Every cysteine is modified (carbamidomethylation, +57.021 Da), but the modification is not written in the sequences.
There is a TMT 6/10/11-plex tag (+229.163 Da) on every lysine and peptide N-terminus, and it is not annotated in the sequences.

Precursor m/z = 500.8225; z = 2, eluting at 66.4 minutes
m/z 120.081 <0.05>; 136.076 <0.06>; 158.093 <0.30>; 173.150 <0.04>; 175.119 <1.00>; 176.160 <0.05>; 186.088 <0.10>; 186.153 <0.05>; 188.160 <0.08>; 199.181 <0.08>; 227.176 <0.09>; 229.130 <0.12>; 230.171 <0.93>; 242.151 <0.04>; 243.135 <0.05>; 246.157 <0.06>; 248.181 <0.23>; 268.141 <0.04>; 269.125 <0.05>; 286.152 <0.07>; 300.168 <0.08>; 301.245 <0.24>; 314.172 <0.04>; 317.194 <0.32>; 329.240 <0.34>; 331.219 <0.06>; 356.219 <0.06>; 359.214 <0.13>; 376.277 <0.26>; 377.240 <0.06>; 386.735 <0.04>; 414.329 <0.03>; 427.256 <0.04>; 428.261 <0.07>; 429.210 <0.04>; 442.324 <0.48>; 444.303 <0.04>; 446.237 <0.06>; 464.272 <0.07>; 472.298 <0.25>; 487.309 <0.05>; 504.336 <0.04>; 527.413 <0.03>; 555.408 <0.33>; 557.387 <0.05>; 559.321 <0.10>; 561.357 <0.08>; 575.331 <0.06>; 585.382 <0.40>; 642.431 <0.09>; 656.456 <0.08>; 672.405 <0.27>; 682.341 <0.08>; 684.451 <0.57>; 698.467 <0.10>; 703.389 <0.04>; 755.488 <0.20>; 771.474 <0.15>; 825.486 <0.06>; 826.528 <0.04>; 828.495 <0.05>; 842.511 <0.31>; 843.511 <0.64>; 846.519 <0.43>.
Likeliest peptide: VLLEAAR, leaning / VLIEAAR, doubtful
The I/L forms fit the peaks equally well.
Observed mass: 999.630 Da
Ion assignments (first sequence): y(1)-NH3+ = 158.093 | y(1)+ = 175.119 | int LL-CO = 199.181 | int LL = 227.176 | y(2)-NH3+ = 229.130 | whole tag = 230.171 | int LE = 243.135 | y(2)+ = 246.157 | y(3)-NH3+ = 300.168 | a(1)+ = 301.245 | int LEA = 314.172 | y(3)+ = 317.194 | b(1)+ = 329.240 | int LLE = 356.219 | a(2)+ = 414.329 | int LLEA = 427.256 | y(4)-NH3+ = 429.210 | b(2)+ = 442.324 | y(4)+ = 446.237 | a(3)+ = 527.413 | b(3)+ = 555.408 | y(5)+ = 559.321 | a(4)+ = 656.456 | y(6)+ = 672.405 | b(4)+ = 684.451 | b(5)+ = 755.488 | b(6)+ = 826.528

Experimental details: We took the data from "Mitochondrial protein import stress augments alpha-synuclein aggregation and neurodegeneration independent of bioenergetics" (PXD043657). The analysed material came from Mus musculus. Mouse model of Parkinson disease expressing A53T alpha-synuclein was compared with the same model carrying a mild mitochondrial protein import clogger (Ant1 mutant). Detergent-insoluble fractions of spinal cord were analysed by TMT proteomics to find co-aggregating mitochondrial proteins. Conditions of this sample: material: spinal cord, Triton X-100 insoluble fraction; extract: 0.5% Triton X-100 insoluble fraction. The protein sample was treated with trypsin for digestion. Instrument used: Orbitrap Fusion Lumos.